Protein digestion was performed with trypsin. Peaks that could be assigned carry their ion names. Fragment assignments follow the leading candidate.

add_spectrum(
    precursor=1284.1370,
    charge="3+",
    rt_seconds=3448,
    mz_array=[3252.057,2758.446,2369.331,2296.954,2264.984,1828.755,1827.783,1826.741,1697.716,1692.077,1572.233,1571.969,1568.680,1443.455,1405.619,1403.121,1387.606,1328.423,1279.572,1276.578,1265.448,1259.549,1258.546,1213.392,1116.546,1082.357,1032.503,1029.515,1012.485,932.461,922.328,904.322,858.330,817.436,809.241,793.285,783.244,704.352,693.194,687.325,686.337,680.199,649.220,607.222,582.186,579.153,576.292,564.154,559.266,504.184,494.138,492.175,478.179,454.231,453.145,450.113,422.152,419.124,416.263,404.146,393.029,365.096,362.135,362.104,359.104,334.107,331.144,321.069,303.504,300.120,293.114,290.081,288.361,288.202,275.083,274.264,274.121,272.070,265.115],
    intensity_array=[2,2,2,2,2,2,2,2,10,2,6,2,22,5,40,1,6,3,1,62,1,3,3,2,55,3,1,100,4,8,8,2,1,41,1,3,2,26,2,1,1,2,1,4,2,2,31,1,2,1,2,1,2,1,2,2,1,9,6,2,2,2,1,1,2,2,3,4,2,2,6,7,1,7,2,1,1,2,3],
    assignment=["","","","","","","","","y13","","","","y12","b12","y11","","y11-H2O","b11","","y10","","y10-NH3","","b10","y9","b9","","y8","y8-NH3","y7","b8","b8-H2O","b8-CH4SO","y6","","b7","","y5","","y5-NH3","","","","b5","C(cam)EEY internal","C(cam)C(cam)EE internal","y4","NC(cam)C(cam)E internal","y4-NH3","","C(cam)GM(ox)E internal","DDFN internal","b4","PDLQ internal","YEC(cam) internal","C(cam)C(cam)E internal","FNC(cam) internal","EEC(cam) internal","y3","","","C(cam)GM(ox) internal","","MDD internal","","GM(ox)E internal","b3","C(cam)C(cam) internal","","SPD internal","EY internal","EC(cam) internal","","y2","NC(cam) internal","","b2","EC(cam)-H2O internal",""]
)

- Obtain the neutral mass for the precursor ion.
  The value is 3849.389 Da, the product of (m/z − 1.00728) and 3.

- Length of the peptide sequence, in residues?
  30 residues long.

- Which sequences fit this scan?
  LC(cam)GM(ox)EGEEC(cam)MDDFNC(cam)C(cam)EEYEC(cam)SPDLQC(cam)QLR - 0.99